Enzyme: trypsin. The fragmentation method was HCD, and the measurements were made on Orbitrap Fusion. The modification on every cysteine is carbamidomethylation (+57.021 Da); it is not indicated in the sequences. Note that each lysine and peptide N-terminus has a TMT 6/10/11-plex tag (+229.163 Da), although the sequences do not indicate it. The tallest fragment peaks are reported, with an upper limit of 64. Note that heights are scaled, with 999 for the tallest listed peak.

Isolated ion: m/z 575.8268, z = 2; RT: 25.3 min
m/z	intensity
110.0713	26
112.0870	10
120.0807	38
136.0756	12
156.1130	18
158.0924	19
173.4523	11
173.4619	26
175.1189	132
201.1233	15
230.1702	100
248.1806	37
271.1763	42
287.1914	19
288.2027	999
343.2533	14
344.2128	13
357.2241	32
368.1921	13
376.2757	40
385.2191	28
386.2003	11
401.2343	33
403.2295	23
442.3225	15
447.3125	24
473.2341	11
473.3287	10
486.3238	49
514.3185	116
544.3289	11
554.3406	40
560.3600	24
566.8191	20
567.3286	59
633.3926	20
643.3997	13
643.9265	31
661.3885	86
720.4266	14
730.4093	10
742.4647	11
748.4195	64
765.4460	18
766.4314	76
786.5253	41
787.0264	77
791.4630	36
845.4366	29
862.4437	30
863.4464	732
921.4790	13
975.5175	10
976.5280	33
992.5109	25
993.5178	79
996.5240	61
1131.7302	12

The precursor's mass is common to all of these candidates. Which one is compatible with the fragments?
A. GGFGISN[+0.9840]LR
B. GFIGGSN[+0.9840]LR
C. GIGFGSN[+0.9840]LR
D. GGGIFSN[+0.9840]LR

Selected: D, GGGIFSN[+0.9840]LR. For the b and y ions, the match counts are 9 for A, 8 for B, 8 for C and 11 for D.

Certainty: confident
Assigned peaks: y_1 +R (175.1189), y_2 +L (288.2027), y_3 +N[+0.9840] (403.2295), b_1 +G (287.1914), b_2 +G (344.2128), b_3 +G (401.2343), b_4 +I (514.3185), b_5 +F (661.3885), b_6 +S (748.4195), b_7 +N[+0.9840] (863.4464), b_8 +L (976.5280), y_1-NH3 (158.0924), y_2-NH3 (271.1763), y_3-H2O (385.2191), y_3-NH3 (386.2003), y_4-NH3 (473.2341), b_6-H2O (730.4093), b_7-H2O (845.4366), a_4 (486.3238), a_5 (633.3926), a_6 (720.4266), parent-H2O^2 (566.8191), immonium R-NH3 (112.0870), immonium F (120.0807), cleaved tag (230.1702)